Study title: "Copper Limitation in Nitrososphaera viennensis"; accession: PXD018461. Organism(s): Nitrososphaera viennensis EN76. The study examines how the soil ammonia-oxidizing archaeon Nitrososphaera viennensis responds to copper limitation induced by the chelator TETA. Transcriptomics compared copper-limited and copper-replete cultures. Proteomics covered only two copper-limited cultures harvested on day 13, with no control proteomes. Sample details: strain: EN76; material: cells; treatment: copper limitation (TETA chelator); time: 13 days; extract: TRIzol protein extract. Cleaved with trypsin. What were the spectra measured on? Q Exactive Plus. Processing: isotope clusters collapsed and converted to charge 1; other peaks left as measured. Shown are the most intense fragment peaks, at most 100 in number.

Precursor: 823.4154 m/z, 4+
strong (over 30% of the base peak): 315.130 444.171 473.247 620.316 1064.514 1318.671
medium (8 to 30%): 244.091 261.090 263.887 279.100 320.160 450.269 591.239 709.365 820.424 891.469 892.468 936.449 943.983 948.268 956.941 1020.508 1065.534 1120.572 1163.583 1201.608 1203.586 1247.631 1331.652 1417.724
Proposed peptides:
  MEGVKEVYQVYGVYDIVAQVEADAMEKVK - 0.90
Modified residues: none; Chemical formula: C147H232N34O47S2; Calculated mass: 3289.6251 Da; Error: +2.3 ppm; Explained intensity: 56%; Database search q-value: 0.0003; Measured neutral mass: 3289.632 Da
Marked peaks: b2+ = 261.09 | int YD = 279.10 | int VYG = 320.16 | y13+++ = 473.25 | y13++ = 709.37 | y7+ = 820.42 | y8+ = 891.47 | y8+ isotope = 892.47 | b8+ = 936.45 | y9+ = 1020.51 | b9+ = 1064.51 | b10+ = 1163.58 | y11+ = 1247.63 | y12+ = 1318.67 | y13+ = 1417.72